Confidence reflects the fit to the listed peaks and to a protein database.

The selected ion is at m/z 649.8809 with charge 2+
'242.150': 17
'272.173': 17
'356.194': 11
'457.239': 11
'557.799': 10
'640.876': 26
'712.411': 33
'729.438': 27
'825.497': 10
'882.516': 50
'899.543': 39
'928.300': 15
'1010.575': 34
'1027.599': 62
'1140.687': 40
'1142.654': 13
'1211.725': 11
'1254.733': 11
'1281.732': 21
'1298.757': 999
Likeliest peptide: QLSQIALQRNK
Match probability: 0.90
Formula: C55H99N19O17; Calculated monoisotopic mass: 1297.7466 Da; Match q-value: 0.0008; Protein: Transcriptional regulatory protein RXT2 (RXT2, P38255)
Assignments: y6 at 729.438, b2 at 242.150, b4 at 457.239, b8 at 882.516, y6-NH3 at 712.411, y7-NH3 at 825.497, prec-H2O^2+ at 640.876, prec at 1298.757

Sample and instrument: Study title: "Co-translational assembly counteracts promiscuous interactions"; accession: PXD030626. The sample derives from Saccharomyces cerevisiae. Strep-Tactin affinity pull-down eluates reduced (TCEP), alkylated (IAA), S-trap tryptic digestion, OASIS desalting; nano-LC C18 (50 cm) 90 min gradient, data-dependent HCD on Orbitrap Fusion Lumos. Recorded for this sample: material: affinity pull-down eluate. Peptides were produced with trypsin as the protease. Spectra were acquired on Orbitrap Fusion Lumos. Fragment peaks have been charge-reduced to 1+ wherever their charge could be determined.